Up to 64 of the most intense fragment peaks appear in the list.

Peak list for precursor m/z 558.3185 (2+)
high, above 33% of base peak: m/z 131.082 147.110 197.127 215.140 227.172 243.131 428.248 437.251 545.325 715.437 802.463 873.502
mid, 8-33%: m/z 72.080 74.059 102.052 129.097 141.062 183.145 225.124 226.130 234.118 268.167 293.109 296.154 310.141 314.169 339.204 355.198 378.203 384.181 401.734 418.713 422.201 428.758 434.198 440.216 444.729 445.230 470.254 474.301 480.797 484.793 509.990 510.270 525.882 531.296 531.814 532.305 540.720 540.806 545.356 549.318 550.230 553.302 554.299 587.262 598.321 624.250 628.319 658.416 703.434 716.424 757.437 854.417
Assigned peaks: 474.301 y4; 545.325 y5; 658.416 y6; 715.437 y7; 802.463 y8; 401.734 y8^2; 873.502 y9; 437.251 y9^2; 243.131 b2; 314.169 b3; 428.248 y9-H2O^2; 484.793 y10-H2O^2; 225.124 b2-H2O; 440.216 b5-H2O; 553.302 b6-H2O; 215.140 a2; 549.318 precursor-H2O^2; 72.080 V immonium
Top hit: ELASGLAEVVK 0.99
PTMs: none
Calculated monoisotopic mass: 1114.6234 Da
Precursor error: -0.8 ppm
Bonds covered: 6 of 10
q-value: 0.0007
Protein: 3-dehydroquinate synthase, chloroplastic (L484_026650, W9SKI7)
Residues the ladder does not order: E1-L2, E8-K11

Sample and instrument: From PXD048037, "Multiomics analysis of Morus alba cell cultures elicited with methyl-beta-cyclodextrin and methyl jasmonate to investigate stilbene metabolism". The sample analysed here came from Morus alba. Morus alba cell suspension cultures were elicited with methyl-beta-cyclodextrin plus methyl jasmonate to study stilbene biosynthesis. Elicited and control cultures were sampled over a time course, and label-free proteomics was run at 24, 48 and 72 hours alongside RNA-seq used to reannotate the genome. Sample details: material: suspension culture cells; extract: total protein, phenol extraction, tryptic digest; treatment: control (unelicited); time: 24 h. Peptides were generated by digestion with trypsin. The instrument was 6550 iFunnel Q-TOF LC/MS, and the fragmentation method was CID.